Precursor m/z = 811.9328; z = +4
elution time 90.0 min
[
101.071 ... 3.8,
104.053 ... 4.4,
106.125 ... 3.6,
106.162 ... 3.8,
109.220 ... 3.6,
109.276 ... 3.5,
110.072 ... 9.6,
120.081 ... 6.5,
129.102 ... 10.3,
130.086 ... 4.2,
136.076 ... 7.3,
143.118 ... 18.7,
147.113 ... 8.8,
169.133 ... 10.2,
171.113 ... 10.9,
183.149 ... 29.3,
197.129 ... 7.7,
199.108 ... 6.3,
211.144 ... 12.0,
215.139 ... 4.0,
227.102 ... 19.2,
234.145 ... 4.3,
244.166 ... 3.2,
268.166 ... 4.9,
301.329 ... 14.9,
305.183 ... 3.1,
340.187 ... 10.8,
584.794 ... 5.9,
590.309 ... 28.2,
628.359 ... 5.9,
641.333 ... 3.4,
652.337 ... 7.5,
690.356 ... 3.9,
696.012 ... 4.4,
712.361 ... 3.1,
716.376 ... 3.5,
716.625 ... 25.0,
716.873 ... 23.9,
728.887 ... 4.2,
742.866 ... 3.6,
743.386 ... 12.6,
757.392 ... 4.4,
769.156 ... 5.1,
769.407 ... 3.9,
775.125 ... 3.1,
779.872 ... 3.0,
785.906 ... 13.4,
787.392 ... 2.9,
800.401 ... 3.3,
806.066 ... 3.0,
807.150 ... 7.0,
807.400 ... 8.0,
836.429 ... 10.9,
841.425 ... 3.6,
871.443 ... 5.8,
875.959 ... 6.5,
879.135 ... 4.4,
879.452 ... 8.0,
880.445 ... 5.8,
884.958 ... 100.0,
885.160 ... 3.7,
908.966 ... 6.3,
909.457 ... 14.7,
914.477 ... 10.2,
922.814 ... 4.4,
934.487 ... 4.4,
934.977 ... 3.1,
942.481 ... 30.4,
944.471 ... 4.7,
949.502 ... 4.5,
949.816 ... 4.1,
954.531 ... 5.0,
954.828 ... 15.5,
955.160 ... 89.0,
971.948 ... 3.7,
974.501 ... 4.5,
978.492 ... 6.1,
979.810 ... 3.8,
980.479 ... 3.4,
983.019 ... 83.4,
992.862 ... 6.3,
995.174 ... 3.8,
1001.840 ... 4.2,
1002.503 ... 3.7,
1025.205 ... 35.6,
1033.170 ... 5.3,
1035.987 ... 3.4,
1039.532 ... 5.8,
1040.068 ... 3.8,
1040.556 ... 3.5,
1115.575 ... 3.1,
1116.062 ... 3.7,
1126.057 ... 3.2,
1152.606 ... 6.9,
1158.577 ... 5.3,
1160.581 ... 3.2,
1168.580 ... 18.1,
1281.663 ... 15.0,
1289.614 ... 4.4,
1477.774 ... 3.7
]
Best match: AMRGIVNGAAPELPVPTGGPMAGAREQALAVSR
P(correct): 0.90
Other candidates: none
Formula: C138H234N44O42S2; Calculated mass: 3243.6969 Da; Error: +1.6 ppm; Bonds covered: 10 of 32; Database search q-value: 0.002; Source protein: V-type proton ATPase subunit B, brain isoform (Atp6v1b2, P62814); Protein positions: 5-37
Fragment matches: 101.071 = Imm-Q; 104.053 = Imm-M; 340.187 = int(PEL); 590.309 = y18+++; 628.359 = b6; 728.887 = y14++; 757.392 = y15++; 785.906 = y16++; 836.429 = y17++; 875.959 = y18-H2O++; 884.958 = y18++; 934.487 = y19++; 934.977 = b20-NH3++; 974.501 = y20-NH3++; 983.019 = y20++; 995.174 = b31+++; 1152.606 = y23++

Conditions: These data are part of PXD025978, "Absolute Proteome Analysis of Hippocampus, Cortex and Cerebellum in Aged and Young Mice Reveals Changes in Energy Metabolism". The sample is from Mus musculus. Experimental condition: strain: C57BL/10J; extract: SDS lysate, MED FASP LysC and trypsin digest. Protease: trypsin. The peptide ions were fragmented by HCD; the mass spectrometer was Q Exactive HF.